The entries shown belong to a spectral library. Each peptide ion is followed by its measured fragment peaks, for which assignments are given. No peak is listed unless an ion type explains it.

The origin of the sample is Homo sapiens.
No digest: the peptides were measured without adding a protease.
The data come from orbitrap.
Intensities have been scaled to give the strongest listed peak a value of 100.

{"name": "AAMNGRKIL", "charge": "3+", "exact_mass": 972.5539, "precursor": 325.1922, "mz": [84.081,86.097,87.055,104.053,112.087,115.087,132.102,143.082,175.090,203.085,245.184,246.090,293.704,342.220,350.729,407.734,456.266,586.402,683.417,700.445,831.481,902.528], "intensity": [11,68,3,52,3,57,13,20,33,9,3,3,2,2,6,3,10,21,13,100,50,20], "ann": ["imm K-NH3","imm L/I","imm N","imm M","imm R-NH3","a2","y1","b2","int AM-CO","int AM","y2","int MN","y5^2+","y6-NH3^2+","y6^2+","y7-NH3^2+","int NGRK","y5","y6-NH3","y6","y7","y8"]}
Confidence: 99%

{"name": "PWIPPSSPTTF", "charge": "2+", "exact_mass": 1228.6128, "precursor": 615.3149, "mz": [86.096,120.081,159.092,166.086,171.113,181.098,185.092,199.109,249.124,256.144,264.133,267.134,282.144,284.139,369.177,397.223,465.234,494.280,567.274,660.355,678.357,765.392,815.383,833.401], "intensity": [32,33,1,25,3,7,2,2,4,23,2,27,19,100,17,19,9,2,4,1,1,19,2,27], "ann": ["imm L/I","imm F","imm W","y1","int PT-CO","int PT-H2O","int PS","int PT","y2-H2O","a2","int PPS-H2O","y2","int PPS","b2","int PPSS","b3","y4","b4","int PPSSPT","b6-H2O","b6","b7","y8-H2O","y8"]}
Confidence: 99%

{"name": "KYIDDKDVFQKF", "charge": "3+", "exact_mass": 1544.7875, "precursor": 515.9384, "mz": [120.081,136.076,166.086,275.139,277.155,292.165,294.182,387.246,404.228,520.274,635.302,763.405,783.402,861.398,878.429,1026.516,1141.544], "intensity": [100,84,30,10,12,5,32,9,7,10,8,8,7,5,11,6,5], "ann": ["imm F","imm Y","y1","b2-NH3","y2-NH3","b2","y2","b3-H2O","y3-H2O","b4","b5","b6","y6","b7-NH3","b7","y8","y9"]}
Confidence: 99%

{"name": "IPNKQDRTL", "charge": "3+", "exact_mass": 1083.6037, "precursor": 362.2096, "mz": [84.045,84.082,86.097,112.087,132.102,324.514,372.225,380.719,389.252,477.745,504.274,632.336,760.433,857.444,874.472,971.522], "intensity": [8,29,100,3,7,4,12,6,5,12,12,20,19,7,30,44], "ann": ["imm Q-NH3","imm K-NH3","imm L/I","imm R-NH3","y1","y8^3+","y3-NH3","y6^2+","y3","y8-NH3^2+","y4","y5","y6","y7-NH3","y7","y8"]}
Confidence: 99%

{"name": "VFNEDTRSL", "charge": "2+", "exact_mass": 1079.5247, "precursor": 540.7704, "mz": [84.045,86.097,87.056,102.055,120.081,132.102,216.098,219.150,226.083,244.092,247.143,262.117,361.184,375.234,476.283,591.310,720.351,817.360,834.389,964.429,981.464], "intensity": [4,28,5,3,80,3,2,61,2,4,16,5,2,3,52,20,20,16,100,7,28], "ann": ["imm E-H2O","imm L/I","imm N","imm E","imm F","y1","int NE-CO","a2","int NE-H2O","int NE","b2","int FN","b3","y3","y4","y5","y6","y7-NH3","y7","y8-NH3","y8"]}
Confidence: 99%